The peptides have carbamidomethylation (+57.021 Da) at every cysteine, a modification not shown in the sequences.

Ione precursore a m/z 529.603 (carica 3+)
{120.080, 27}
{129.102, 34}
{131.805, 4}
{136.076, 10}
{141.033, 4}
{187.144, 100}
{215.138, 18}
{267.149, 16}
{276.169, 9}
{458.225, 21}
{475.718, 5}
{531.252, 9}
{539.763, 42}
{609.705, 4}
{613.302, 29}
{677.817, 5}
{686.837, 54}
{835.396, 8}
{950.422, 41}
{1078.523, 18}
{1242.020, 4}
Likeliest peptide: TIFFKDD[Dehydrated]GNYKTR
Posterior probability: 0.65
Lower-ranked matches: TIFFKD[Dehydrated]DGNYKTR, probability 0.10; TIFFKDDGNYKT[Dehydrated]R, probability 0.10; something else, probability 0.15
The peaks do not settle the modification site.
Observed mass: 1585.787 Da
Matched peaks (best match):
F immonium: 120.080
Y immonium: 136.076
a2: 187.144
b2: 215.138
y2: 276.169
y11^3: 458.225
y8^2: 475.718
y9-17^2: 531.252
y9^2: 539.763
y10^2: 613.302
y11^2: 686.837
y7: 835.396
y8: 950.422
y9: 1078.523

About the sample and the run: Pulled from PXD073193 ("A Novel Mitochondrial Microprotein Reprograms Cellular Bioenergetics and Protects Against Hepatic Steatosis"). Species sampled: Homo sapiens. Sample details: extract: immunoprecipitate, in-gel tryptic digest. For digestion, trypsin was used. MS instrument: Orbitrap Exploris 480 | fragmentation: HCD.